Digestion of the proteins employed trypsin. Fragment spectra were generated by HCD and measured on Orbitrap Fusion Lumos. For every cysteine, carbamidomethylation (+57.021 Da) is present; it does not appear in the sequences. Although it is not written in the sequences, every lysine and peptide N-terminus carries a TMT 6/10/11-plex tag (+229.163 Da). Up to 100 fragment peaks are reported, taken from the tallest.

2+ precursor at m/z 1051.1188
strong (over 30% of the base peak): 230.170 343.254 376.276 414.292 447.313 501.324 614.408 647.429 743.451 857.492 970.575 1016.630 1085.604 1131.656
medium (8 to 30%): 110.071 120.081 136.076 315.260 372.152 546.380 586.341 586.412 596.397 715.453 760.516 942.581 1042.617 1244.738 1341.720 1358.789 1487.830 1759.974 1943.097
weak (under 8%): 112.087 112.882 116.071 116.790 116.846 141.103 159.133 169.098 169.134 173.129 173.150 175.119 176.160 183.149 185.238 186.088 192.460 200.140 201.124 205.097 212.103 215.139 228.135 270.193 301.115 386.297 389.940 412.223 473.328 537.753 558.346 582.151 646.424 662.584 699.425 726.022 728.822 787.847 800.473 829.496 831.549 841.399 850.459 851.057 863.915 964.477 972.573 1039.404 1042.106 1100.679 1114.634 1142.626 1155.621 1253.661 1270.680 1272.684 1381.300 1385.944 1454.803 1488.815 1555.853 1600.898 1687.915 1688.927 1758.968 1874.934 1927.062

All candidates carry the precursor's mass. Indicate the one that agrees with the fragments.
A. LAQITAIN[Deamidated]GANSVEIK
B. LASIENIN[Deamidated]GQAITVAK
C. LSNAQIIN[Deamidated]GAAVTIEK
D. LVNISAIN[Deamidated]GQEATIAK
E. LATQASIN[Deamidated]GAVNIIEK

Chosen: B (LASIENIN[Deamidated]GQAITVAK). In terms of matched b and y ions, the counts are 5 for A, 26 for B, 5 for C, 4 for D and 5 for E.

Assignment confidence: secure, 99%
Identified fragments:
internal-SI-CO 173.129
internal-GQ 186.088
internal-NI-CO 200.140
internal-SI 201.124
internal-IT 215.139
internal-NI 228.135
cleaved tag 230.170
internal-N[Deamidated]GQ 301.115
a1 315.260
b1 343.254
internal-N[Deamidated]GQA 372.152
y1 376.276
a2 386.297
b2 414.292
y2 447.313
a3 473.328
b3 501.324
y3 546.380
a4 586.412
b4-H2O 596.397
b4 614.408
y4 647.429
a5 715.453
b5 743.451
y5 760.516
a6 829.496
y6 831.549
b6 857.492
y7-NH3 942.581
b7 970.575
y8 1016.630
precursor-H2O(2+) 1042.106
precursor-H2O(2+) M+1 1042.617
b8 1085.604
y9-NH3 1114.634
y9 1131.656
b9 1142.626
y10 1244.738
b10-NH3 1253.661
b10 1270.680
b11 1341.720
y11 1358.789
b12 1454.803
y12 1487.830
y12 M+1 1488.815
b13 1555.853
y13 1600.898
y15 1758.968
y15 M+1 1759.974